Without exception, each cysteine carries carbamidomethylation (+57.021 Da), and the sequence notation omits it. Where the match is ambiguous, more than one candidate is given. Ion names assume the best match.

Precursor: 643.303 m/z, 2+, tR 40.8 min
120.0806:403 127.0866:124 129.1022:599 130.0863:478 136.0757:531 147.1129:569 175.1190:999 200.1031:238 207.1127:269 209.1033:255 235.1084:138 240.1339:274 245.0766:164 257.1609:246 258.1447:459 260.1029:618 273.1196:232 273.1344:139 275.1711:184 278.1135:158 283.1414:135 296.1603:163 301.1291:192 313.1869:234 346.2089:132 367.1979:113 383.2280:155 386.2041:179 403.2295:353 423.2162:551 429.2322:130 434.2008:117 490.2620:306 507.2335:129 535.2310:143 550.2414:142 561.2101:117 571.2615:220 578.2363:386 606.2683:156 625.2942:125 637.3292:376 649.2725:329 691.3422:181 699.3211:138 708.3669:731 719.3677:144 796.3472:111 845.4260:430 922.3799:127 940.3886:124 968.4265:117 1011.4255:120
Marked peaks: 708.37 -> y7 | 260.10 -> b2-H2O | 129.10 -> y1-H2O | 147.11 -> y1 | 423.22 -> y8(2+) | 136.08 -> imm. Y | 130.09 -> y1-NH3 | 258.14 -> y2-NH3 | 845.43 -> y8 | 120.08 -> imm. F | 578.24 -> b4 | 637.33 -> y6 | 403.23 -> y4 | 649.27 -> b5 | 490.26 -> y5 | 207.11 -> internal FS-CO | 209.10 -> internal HA | 257.16 -> y2-H2O | 200.10 -> internal AQ | 301.13 -> internal YH | 275.17 -> y2 | 691.34 -> y7-NH3 | 386.20 -> y4-NH3 | 278.11 -> b2 | 550.24 -> a4 | 273.13 -> internal YH-CO | 235.11 -> internal FS | 346.21 -> y3 | 922.38 -> b8-H2O | 940.39 -> b8 | 1011.43 -> b9 | 796.35 -> b6
Shortlist:
#1 [+43.0058]-SFYHAFSGAQK [0.99]
Formula: C59H80N16O17
Calculated mass: 1284.5887 Da
Neutral mass: 1284.591 Da
Order not shown by the fragments: S1-F2

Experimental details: The analysed material came from Homo sapiens. Recorded for this sample: clinical group: histologically normal; time: adult; material: monocytes; extract: basic reversed-phase peptide fractionation; method: basic reversed-phase fractionation, LTQ Orbitrap Elite; fraction: 24. The data were collected using HCD fragmentation.